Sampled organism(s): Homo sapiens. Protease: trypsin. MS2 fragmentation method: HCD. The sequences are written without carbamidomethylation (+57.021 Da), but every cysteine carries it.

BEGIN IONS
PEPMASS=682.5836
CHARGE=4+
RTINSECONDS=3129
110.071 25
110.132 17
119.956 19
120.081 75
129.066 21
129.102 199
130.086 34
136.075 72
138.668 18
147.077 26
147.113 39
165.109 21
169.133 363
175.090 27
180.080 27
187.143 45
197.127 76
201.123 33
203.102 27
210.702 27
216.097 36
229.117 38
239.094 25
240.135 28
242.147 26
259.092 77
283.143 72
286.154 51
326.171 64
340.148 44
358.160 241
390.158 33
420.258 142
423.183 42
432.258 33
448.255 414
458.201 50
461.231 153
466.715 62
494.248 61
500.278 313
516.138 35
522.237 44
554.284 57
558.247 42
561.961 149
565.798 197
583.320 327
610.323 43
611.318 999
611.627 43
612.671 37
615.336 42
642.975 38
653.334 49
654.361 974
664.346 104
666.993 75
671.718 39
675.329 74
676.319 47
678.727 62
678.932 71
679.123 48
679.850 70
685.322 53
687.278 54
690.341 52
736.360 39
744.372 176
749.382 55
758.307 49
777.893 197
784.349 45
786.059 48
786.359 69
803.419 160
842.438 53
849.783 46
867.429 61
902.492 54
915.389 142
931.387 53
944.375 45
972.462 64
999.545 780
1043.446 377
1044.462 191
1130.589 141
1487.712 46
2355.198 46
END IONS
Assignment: VWAHYEEQPVEEVMPVLEEKER via the M+1 peak [90%]
PTMs: none
Molecular formula: C122H184N30O39S
Calculated monoisotopic mass: 2725.3058 Da
Backbone bonds with an ion: 14 of 21
Source protein: Staphylococcal nuclease domain-containing protein 1 (SND1, Q7KZF4)
Position in protein: 657-678
Observed mass: 2726.305 Da (M+1 peak)
Assignments: Imm-H 110.07, Imm-Y 136.08, b2 286.15, int PVE 326.17, int VEE-H2O 340.15, int VEE 358.16, y3 432.26, b7++ 458.20, b4 494.25, y8++ 500.28, b8++ 522.24, int PVEEV 554.28, int WAHY 558.25, y14+++ 561.96, y9++ 565.80, y10++ 615.34, y11++ 679.85, int PVEEVM 685.32, y5 690.34, y12++ 744.37, b6 786.36, y6 803.42, y14++ 842.44, y7 902.49, b7 915.39, y8 999.55, b8 1043.45, y9 1130.59, y12 1487.71